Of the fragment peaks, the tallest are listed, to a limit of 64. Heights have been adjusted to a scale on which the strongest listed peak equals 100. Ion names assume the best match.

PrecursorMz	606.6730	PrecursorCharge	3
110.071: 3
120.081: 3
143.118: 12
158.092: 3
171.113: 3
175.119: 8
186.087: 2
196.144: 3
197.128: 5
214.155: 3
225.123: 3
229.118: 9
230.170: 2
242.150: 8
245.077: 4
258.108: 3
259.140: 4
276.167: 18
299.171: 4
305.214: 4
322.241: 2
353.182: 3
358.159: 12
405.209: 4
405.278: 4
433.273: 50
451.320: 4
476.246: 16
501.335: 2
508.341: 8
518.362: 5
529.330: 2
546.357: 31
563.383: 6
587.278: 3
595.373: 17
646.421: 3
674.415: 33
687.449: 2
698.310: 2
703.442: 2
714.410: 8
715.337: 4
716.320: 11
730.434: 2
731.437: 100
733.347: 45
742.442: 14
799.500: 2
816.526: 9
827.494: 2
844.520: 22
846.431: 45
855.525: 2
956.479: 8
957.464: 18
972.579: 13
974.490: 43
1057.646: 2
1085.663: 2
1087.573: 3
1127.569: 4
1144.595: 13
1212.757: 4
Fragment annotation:
175.119 → y1
276.167 → y2
405.209 → y3
476.246 → y4
733.347 → y6
846.431 → y7
974.490 → y8
1087.573 → y9
1144.595 → y10
433.273 → b1
546.357 → b2
674.415 → b3
731.437 → b4
844.520 → b5
972.579 → b6
1085.663 → b7
158.092 → y1-NH3
259.140 → y2-NH3
587.278 → y5-H2O
715.337 → y6-H2O
716.320 → y6-NH3
956.479 → y8-H2O
957.464 → y8-NH3
1127.569 → y10-NH3
529.330 → b2-NH3
714.410 → b4-NH3
827.494 → b5-NH3
405.278 → a1
518.362 → a2
646.421 → a3
703.442 → a4
816.526 → a5
143.118 → internal GI-CO
171.113 → internal GI
186.087 → internal QG
214.155 → internal LQ-CO
242.150 → internal LQ
258.108 → internal QE
299.171 → internal LQG
305.214 → cleaved tag
Proposed peptide: (+304.21)-QLQGIQIQEAETR 0.99
Modified residues: a TMTpro tag on the N-terminus; Chemical formula: C71[13C]7H133N21[15N]2O26; Precursor error: +0.2 ppm; Share of listed intensity explained: 83%; Bonds covered: 11 of 12; Protein match: Rab GTPase-binding effector protein 1 (Rabep1, O35550); Position in protein: 542-554; Species: Rattus norvegicus; Order taken from the database: Q8-E9

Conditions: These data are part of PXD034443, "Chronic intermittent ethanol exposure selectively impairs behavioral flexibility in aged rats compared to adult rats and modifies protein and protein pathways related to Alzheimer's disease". The specimen is from Rattus norvegicus. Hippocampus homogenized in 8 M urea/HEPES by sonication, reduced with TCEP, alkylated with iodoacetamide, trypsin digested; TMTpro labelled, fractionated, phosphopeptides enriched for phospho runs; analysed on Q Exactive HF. Conditions of this sample: material: hippocampus; time: young adult (8 weeks old at start); tmt mix: ethanol gavage and water gavage rats; fraction: 20. The sample was digested using trypsin. MS used: Q Exactive HF.